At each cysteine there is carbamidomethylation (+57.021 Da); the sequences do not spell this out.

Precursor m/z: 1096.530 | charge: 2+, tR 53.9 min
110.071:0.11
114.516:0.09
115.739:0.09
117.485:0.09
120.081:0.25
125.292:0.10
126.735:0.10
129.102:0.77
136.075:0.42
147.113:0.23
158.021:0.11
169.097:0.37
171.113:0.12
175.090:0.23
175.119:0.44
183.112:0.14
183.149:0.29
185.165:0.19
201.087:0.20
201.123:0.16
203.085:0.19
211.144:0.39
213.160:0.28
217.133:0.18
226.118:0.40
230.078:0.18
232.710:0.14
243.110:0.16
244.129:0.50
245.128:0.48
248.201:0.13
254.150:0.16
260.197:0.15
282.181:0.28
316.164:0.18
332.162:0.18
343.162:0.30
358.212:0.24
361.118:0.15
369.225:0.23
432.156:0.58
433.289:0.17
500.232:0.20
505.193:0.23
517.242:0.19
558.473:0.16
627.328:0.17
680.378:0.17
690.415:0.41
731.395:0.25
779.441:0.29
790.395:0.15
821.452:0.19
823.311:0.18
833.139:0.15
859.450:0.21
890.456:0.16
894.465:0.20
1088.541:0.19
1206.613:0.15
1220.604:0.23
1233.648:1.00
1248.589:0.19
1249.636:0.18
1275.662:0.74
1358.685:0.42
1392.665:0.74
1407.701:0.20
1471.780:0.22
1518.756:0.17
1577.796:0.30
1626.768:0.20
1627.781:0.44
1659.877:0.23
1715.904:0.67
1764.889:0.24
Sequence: AMNDIAAIGEEFAQNDIELK (good)
Formula: C94H150N24O34S
Monoisotopic mass: 2191.0467 Da
Intensity explained: 19%
Backbone bonds with an ion: 8 of 19
Observed mass: 2191.045 Da
Order not fixed by the main ion series: A1-M2, N3-D4, I5-I8, G9-E10, E11-A13, N15-E18
Peak assignments: F immonium (120.08) | y1-H2O (129.10) | y1 (147.11) | a2 (175.09) | b2 (203.09) | y2 (260.20) | b4 (432.16) | y6 (731.40) | y7 (859.45) | y10 (1206.61) | y12 (1392.67)

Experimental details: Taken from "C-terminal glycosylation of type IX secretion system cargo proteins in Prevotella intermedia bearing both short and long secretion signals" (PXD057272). The sample originates from Prevotella intermedia ATCC 25611 = DSM 20706. Sample details: strain: ATCC 25611; medium: brain-heart infusion and tryptic soy broth with hemin, vitamin K and cysteine; time: 24 h growth. The digestion used trypsin. Mass spectrometer: Orbitrap Fusion Lumos.